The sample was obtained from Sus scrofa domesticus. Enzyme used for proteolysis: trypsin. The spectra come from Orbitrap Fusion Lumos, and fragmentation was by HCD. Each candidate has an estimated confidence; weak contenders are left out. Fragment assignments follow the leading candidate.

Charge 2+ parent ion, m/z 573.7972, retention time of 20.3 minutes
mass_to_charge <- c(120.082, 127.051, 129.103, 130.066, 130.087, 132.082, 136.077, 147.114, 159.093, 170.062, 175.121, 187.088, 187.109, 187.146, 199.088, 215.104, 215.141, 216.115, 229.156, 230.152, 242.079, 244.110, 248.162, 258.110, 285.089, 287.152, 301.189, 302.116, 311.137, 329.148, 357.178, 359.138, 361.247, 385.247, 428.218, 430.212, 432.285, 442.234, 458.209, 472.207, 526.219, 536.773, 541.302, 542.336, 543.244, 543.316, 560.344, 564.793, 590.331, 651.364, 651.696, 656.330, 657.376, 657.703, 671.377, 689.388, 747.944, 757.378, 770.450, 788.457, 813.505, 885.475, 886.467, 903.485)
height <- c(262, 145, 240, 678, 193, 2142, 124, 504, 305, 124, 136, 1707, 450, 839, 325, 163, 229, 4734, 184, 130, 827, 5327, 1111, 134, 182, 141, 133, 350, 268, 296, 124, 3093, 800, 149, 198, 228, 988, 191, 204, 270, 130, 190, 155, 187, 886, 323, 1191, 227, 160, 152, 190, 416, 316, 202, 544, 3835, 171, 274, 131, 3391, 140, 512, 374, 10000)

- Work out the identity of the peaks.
  147.114 -> y1, 248.162 -> y2, 361.247 -> y3, 432.285 -> y4, 560.344 -> y5, 689.388 -> y6, 788.457 -> y7, 903.485 -> y8, 244.110 -> b2, 359.138 -> b3, 458.209 -> b4, 129.103 -> y1-H2O, 130.087 -> y1-NH3, 230.152 -> y2-H2O, 542.336 -> y5-H2O, 543.316 -> y5-NH3, 671.377 -> y6-H2O, 770.450 -> y7-H2O, 885.475 -> y8-H2O, 536.773 -> y9-NH3^2, 216.115 -> a2, 430.212 -> a4, 564.793 -> p-H2O^2, 187.109 -> internal DV-CO, 187.146 -> internal LT-CO, 215.104 -> internal DV, 215.141 -> internal LT, 258.110 -> internal EQ, 302.116 -> internal WD, 311.137 -> internal EQA-H2O, 329.148 -> internal EQA, 357.178 -> internal VEQ, 428.218 -> internal VEQA, 442.234 -> internal EQAL, 472.207 -> internal DVEQ, 159.093 -> imm(W)

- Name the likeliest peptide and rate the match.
  GWDVEQALTK - confident

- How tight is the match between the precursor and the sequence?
  Against the calculated m/z of 573.7931, the error is +7.1 ppm.

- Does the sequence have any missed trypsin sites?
  No.

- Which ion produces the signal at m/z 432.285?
  m/z 432.285 is labelled y4, which refers to the last 4 residues (ALTK), charge 1+.